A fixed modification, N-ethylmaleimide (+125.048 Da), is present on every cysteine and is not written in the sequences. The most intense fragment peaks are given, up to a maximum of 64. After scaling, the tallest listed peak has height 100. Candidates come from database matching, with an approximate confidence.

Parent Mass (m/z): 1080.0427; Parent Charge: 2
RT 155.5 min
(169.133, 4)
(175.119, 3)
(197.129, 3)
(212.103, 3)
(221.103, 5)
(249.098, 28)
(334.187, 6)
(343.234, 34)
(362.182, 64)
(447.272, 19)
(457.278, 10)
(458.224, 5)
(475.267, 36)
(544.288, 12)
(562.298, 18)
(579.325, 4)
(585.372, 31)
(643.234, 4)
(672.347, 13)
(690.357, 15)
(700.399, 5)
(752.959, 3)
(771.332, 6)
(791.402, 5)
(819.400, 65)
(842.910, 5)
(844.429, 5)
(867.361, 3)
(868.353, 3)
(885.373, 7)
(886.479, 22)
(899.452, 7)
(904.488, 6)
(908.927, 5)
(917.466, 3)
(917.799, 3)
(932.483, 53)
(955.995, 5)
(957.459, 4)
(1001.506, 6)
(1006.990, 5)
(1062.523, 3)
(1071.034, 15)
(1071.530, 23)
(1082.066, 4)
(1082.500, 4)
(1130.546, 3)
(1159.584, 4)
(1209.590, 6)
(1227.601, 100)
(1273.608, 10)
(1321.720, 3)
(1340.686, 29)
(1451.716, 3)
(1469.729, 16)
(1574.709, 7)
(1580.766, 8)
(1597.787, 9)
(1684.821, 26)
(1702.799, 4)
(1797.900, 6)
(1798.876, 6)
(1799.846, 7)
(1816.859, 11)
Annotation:
343.23	y3
457.28	y4
585.37	y5
700.40	y6
886.48	y7
1001.51	y8
1130.55	y9
1227.60	y10
1340.69	y11
1469.73	y12
1597.79	y13
1684.82	y14
842.91	y14++
1797.90	y15
899.45	y15++
956.00	y16++
249.10	b2
362.18	b3
475.27	b4
562.30	b5
690.36	b6
819.40	b7
932.48	b8
1273.61	b11
1574.71	b13
1702.80	b14
1816.86	b15
908.93	b15++
957.46	b16++
1006.99	b17++
1209.59	y10-H2O
1451.72	y12-H2O
1580.77	y13-NH3
544.29	b5-H2O
672.35	b6-H2O
221.10	a2
334.19	a3
447.27	a4
791.40	a7
904.49	a8
1071.03	parent-H2O++
1071.53	parent-NH3++
169.13	int. PV-CO
197.13	int. PV
212.10	int. NP
458.22	int. LSQE
643.23	int. PEDWD
771.33	int. PEDWDK
Candidates, best first: {"(pyro)-QHLLSQELPEDWDKNPVK": "99%"}
Elemental formula: C97H147N25O31 | Error: +0.6 ppm | Cleavages seen: 16 of 17 | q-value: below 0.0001 | Protein: Protein disulfide-isomerase (Pdi, P54399) | Residues: 353-370 | Taxon: Drosophila melanogaster | Observed mass: 2158.071 Da | Order not shown by the fragments: Q1-H2

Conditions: Species of origin: Drosophila melanogaster. Sample details: strain: S2R+; material: cells; genotype: control knockdown (lacZ dsRNA). Digested with trypsin. Acquired on Q Exactive Plus with HCD.